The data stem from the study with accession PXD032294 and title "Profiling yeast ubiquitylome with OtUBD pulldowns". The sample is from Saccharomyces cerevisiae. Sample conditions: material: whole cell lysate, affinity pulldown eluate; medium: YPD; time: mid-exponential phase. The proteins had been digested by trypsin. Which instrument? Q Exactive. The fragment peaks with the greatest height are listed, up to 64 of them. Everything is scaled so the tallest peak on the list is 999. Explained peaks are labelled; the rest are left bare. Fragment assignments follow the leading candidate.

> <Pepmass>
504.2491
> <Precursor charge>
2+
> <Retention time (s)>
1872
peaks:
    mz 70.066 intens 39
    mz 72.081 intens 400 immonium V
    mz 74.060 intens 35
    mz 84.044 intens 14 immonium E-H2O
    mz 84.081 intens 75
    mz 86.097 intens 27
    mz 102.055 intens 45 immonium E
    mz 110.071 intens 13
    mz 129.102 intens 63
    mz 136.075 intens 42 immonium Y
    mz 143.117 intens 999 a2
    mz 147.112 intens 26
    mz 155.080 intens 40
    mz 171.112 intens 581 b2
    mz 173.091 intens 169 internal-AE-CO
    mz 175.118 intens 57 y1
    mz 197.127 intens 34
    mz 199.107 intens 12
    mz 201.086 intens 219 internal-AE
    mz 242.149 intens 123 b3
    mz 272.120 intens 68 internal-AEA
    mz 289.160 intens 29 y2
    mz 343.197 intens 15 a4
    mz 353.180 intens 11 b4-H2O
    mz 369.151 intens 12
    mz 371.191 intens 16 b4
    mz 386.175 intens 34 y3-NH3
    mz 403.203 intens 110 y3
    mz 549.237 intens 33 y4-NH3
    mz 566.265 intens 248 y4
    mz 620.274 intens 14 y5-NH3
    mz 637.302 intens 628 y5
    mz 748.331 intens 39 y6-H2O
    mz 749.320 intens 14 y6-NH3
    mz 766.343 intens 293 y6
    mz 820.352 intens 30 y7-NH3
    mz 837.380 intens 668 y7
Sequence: AVAEAYNNR
Certainty: firm
Modified residues: none
Calculated monoisotopic mass: 1006.4832 Da
Precursor error: +0.4 ppm
Matched intensity: 93%
Bonds covered: 7 of 8
Source protein: 26S proteasome regulatory subunit RPN6 (RPN6, Q12377)
Residues: 301-309